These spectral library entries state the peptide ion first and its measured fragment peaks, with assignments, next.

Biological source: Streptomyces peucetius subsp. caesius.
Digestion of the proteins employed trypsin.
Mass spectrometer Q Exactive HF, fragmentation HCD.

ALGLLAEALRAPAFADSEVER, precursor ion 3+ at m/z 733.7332
157.1338	79	a2
169.0979	4	AP internal
171.1127	11	LG internal
175.1192	33	y1
185.1286	58	b2
197.1289	6	?
201.0873	5	AE internal
225.1971	9	?
239.1749	6	?
242.1500	100	b3
253.1913	11	?
266.1866	4	?
269.1240	5	?
272.1243	5	AEA internal
284.1970	28	LGL internal
287.1345	5	y2-NH3
294.1823	6	?
301.5178	5	?
304.1618	5	y2
310.2120	12	?
313.1875	6	?
314.1726	5	LAE internal
327.2392	45	a4
355.2343	35	b4
381.2496	4	?
385.2109	5	LAEA internal
386.2024	4	y3-NH3
398.2769	5	?
403.2305	17	y3
423.2973	6	?
426.2727	8	?
440.3243	10	a5
468.3163	5	b5
541.3118	8	?
612.3513	4	?
619.3057	66	y5
654.3923	5	?
674.3360	10	y12²⁺
730.8815	9	y13²⁺
766.3967	32	y14²⁺
805.3674	13	y7
821.9087	4	y15-H2O²⁺
824.4934	5	?
830.9198	36	y15²⁺
866.4370	96	y16²⁺
913.4905	4	?
913.9752	4	y17-H2O²⁺
922.9797	82	y17²⁺
952.4345	13	y8
979.5247	9	y18²⁺
999.5283	5	y19-NH3²⁺
1008.0318	84	y19²⁺
1023.4697	8	y9
1042.5453	5	?
1113.5723	10	?
1115.5656	4	?
1120.5281	30	y10
1191.5686	17	y11
1226.6558	10	?
1330.6542	6	?
1331.6385	4	?
1396.7675	8	?
1397.7521	7	?
1443.7164	4	y13-NH3
Posterior probability: 0.99

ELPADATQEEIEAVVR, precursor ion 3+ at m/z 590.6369
129.0662	9	?
129.1024	14	?
136.0760	25	?
141.0661	9	?
141.1021	22	PA-CO internal
155.0814	10	?
155.1180	8	?
158.0924	8	y1-NH3
169.0977	18	PA internal
175.1193	74	y1
183.1130	17	?
183.1479	9	?
187.1078	12	?
197.1283	42	?
200.1395	54	?
203.1026	13	?
213.0882	9	?
215.1391	77	a2
216.0984	10	?
224.2027	24	?
225.1246	12	b2-H2O
231.0974	12	EE-CO internal
241.0822	20	EE-H2O internal
243.1341	22	b2
257.1604	17	y2-NH3
259.0922	8	EE internal
274.1870	23	y2
284.1248	69	PAD internal
301.5099	10	?
314.1700	8	IEA internal
322.1795	9	b3-H2O
327.1638	9	?
355.1632	24	PADA internal
373.2545	24	y3
438.1990	26	?
444.2938	84	y4
456.2090	15	PADAT internal
517.3113	9	?
555.3250	14	y5-H2O
556.3460	9	?
566.2601	7	?
567.2406	9	?
573.3361	100	y5
584.2668	12	PADATQ internal
671.3981	21	?
686.4214	62	y6
694.4286	10	?
695.3006	9	?
706.9167	37	?
713.3060	15	?
713.8785	9	?
722.4293	16	?
755.4689	11	?
762.4227	39	?
770.9411	44	?
797.4442	9	?
815.4713	34	?
816.4637	14	?
832.4722	18	?
842.3515	14	?
926.4910	7	y8-H2O
944.5057	38	y8
948.4984	13	?
1055.5326	9	y9-NH3
Posterior probability: 0.99

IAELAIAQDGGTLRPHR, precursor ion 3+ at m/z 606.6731
129.1024	22	?
136.0758	100	?
141.1020	17	?
157.1089	9	y1-H2O
157.1335	74	a2
169.0975	14	?
171.0772	12	?
175.1193	82	y1
185.1288	94	b2
185.1654	16	?
186.1243	20	?
197.1288	10	TL-H2O internal
201.0875	22	AE internal
207.1122	13	?
214.1193	12	?
215.1400	11	TL internal
218.1507	10	?
219.1134	23	?
224.4845	19	?
224.5101	18	?
230.0902	9	?
243.1342	11	EL internal
267.1155	23	?
274.1027	12	?
301.5008	12	?
303.1717	14	?
314.1700	72	b3
348.1909	29	?
385.2085	23	AELA internal
390.2108	33	?
409.2317	25	y3
447.2588	67	y8²⁺
491.2791	9	?
498.2892	15	b5
505.2395	17	?
524.2468	17	?
536.2775	10	?
569.3030	11	?
589.2982	33	?
604.3209	40	y11²⁺
620.2620	22	?
623.3130	12	?
643.3852	9	?
660.8646	56	y12²⁺
676.3286	42	?
696.3774	73	y13²⁺
699.3749	9	?
733.3472	64	?
745.3934	9	b15-NH3²⁺
752.9238	19	y14²⁺
770.4025	25	?
777.3791	25	?
808.4060	10	?
817.4397	21	y15²⁺
841.4456	18	?
852.9561	26	y16²⁺
864.3965	53	?
938.4999	30	?
991.5200	11	y9-NH3
999.5701	24	?
1027.4521	32	?
1098.4819	20	?
1165.5803	10	?
1603.4340	10	?
Posterior probability: 0.99

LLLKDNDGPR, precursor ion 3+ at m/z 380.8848
84.0815	15	immonium K-NH3
86.0911	4	?
86.0971	100	immonium L/I
86.1021	2	?
87.0561	2	immonium N
108.9860	2	?
110.0718	5	?
116.0709	2	?
125.3154	2	?
129.1025	42	?
136.0765	2	?
175.1189	12	y1
185.1648	13	?
187.1435	5	?
199.1807	29	a2
213.1584	3	?
224.4510	10	?
227.1758	4	b2
237.9403	2	?
253.0952	3	?
301.5107	4	?
329.1946	22	y3
370.8693	2	?
384.2378	3	?
392.6828	5	y7-NH3²⁺
401.1985	11	y7²⁺
457.7371	6	y8²⁺
473.1958	3	KDND internal
484.3221	5	?
486.2661	13	?
514.2817	4	y9²⁺
523.8897	2	?
546.2836	6	?
550.2658	6	?
558.2619	7	y5
559.2739	3	?
585.3352	5	?
647.3224	4	?
649.3323	4	?
673.2907	25	y6
801.3828	8	y7
812.3785	2	?
Posterior probability: 0.99